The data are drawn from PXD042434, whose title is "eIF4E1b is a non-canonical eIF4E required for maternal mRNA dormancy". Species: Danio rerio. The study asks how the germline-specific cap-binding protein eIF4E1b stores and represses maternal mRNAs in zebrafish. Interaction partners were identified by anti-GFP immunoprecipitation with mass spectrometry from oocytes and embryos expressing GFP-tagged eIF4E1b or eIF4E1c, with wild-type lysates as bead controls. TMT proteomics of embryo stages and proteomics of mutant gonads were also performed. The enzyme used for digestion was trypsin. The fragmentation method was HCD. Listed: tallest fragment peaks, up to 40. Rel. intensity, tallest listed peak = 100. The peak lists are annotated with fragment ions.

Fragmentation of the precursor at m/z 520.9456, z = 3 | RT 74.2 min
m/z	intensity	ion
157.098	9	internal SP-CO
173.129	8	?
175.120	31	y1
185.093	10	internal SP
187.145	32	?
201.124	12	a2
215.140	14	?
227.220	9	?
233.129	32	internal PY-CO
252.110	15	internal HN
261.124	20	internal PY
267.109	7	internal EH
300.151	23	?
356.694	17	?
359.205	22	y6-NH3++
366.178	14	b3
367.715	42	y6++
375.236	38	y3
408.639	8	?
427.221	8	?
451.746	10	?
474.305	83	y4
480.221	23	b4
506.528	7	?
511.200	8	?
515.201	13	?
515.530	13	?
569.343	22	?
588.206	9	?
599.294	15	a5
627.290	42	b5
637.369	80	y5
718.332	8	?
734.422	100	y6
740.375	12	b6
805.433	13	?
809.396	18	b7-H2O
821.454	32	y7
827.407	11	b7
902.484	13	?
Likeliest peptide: VEHNFLSPYVSIR, probability 99%
Modified residues: none | Error: +3.4 ppm | Explained intensity: 74% | Species: Danio rerio | Stretches of unproven order: V1-H3, S11-I12